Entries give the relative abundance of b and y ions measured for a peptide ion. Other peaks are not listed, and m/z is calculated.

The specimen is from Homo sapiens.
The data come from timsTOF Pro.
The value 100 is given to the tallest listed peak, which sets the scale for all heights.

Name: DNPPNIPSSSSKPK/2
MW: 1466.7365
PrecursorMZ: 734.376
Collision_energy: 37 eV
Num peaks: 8
230.077 42 b_2
327.130 100 b_3
424.183 68 b_4
651.310 89 b_6
817.441 79 y_8
1044.568 48 y_10
1141.621 76 y_11
1238.674 50 y_12

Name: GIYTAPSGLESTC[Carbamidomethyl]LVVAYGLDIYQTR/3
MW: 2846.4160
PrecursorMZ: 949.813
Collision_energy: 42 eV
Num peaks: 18
435.224 20 b_4
506.261 54 b_5
564.788 68 y_9^2+
567.289 74 y_4
680.373 57 y_5
747.367 54 b_8
795.400 67 y_6
860.451 17 b_9
908.484 65 y_7
965.505 77 y_8
989.494 70 b_10
1128.568 91 y_9
1171.589 100 y_21^2+
1177.573 54 b_12
1199.605 48 y_10
1298.674 39 y_11
1337.604 48 b_13
1450.688 68 b_14

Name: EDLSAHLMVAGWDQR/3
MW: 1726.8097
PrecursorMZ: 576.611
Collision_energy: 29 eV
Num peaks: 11
303.178 7 y_2
418.204 93 y_3
604.284 48 y_4
661.305 80 y_5
732.342 36 y_6
742.377 73 y_13^2+
766.373 33 b_7
799.891 100 y_14^2+
831.411 37 y_7
897.413 49 b_8
1075.535 44 y_9

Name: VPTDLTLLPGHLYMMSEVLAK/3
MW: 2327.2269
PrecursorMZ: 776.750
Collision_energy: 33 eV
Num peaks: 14
331.234 32 y_3
526.287 44 b_5
572.822 96 b_11^2+
627.335 33 b_6
661.336 100 y_11^2+
738.373 88 y_13^2+
777.417 70 y_7
794.915 50 y_14^2+
853.503 30 b_8
901.981 65 y_16^2+
908.458 66 y_8
1016.036 54 y_18^2+
1066.560 47 y_19^2+
1115.087 84 y_20^2+

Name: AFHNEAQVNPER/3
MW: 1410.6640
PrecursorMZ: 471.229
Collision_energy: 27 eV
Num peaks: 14
304.162 24 y_2
335.651 35 b_6^2+
356.172 24 b_3
399.680 31 b_7^2+
401.214 100 y_3
470.215 27 b_4
506.236 23 b_9^2+
515.257 83 y_4
599.257 40 b_5
614.326 15 y_5
670.294 32 b_6
742.384 23 y_6
798.353 59 b_7
897.421 9 b_8

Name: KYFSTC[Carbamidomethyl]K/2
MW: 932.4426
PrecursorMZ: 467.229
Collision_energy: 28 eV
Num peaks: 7
307.143 56 y_2
408.191 43 y_3
495.223 100 y_4
526.266 19 b_4
642.292 61 y_5
787.344 87 b_6
805.355 99 y_6

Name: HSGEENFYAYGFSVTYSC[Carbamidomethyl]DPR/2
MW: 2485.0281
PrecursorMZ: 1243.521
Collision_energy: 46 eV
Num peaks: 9
272.172 100 y_2
801.316 58 b_7
898.372 69 y_7
997.441 44 y_8
1035.417 24 b_9
1084.473 52 y_9
1198.480 7 b_10
1231.541 38 y_10
1288.563 56 y_11

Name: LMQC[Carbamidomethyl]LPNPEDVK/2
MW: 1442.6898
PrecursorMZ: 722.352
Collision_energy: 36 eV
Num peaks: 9
373.190 56 b_3
533.221 77 b_4
587.304 64 y_5
646.305 45 b_5
701.346 80 y_6
798.399 100 y_7
911.483 73 y_8
1071.514 40 y_9
1199.573 65 y_10

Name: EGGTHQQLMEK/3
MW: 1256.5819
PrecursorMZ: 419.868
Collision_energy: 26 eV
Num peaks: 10
276.155 100 y_2
407.196 37 y_3
426.204 55 b_8^2+
457.232 33 y_7^2+
482.199 52 b_5
520.280 69 y_4
564.777 60 y_10^2+
610.258 57 b_6
738.317 57 b_7
776.397 50 y_6